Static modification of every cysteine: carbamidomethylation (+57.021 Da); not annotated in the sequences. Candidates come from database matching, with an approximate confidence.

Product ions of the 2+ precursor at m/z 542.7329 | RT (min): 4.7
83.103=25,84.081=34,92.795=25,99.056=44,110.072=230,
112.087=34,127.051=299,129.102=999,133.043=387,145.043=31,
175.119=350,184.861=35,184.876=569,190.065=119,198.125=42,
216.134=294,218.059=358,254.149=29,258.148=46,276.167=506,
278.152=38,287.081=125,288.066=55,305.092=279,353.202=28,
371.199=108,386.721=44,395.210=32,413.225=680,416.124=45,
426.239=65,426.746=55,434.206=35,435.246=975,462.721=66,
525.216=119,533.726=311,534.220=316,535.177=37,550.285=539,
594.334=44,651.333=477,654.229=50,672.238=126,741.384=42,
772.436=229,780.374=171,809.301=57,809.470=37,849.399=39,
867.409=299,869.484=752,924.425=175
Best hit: CGSETHHTR
P(correct): 99%
Formula: C41H65N17O16S
Monoisotopic mass: 1083.4516 Da
Bonds covered: 8 of 8
Species: Homo sapiens
Peak assignments: 175.119 [y(1)], 276.167 [y(2)], 413.225 [y(3)], 550.285 [y(4)], 651.333 [y(5)], 780.374 [y(6)], 867.409 [y(7)], 434.206 [y(7)^2], 924.425 [y(8)], 462.721 [y(8)^2], 218.059 [b(2)], 305.092 [b(3)], 535.177 [b(5)], 672.238 [b(6)], 809.301 [b(7)], 849.399 [y(7)-H2O], 287.081 [b(3)-H2O], 416.124 [b(4)-H2O], 654.229 [b(6)-H2O], 133.043 [a(1)], 190.065 [a(2)], 533.726 [p-H2O^2], 534.220 [p-NH3^2], 110.072 [imm(H)], 112.087 [imm(R-NH3)]

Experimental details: The sample originates from Homo sapiens. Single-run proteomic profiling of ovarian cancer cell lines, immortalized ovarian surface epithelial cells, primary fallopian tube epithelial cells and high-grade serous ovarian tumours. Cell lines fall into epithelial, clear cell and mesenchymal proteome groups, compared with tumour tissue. Sample details: material: high-grade serous ovarian tumour tissue; clinical group: high-grade serous ovarian cancer. The digestion used trypsin. The data were collected using HCD fragmentation.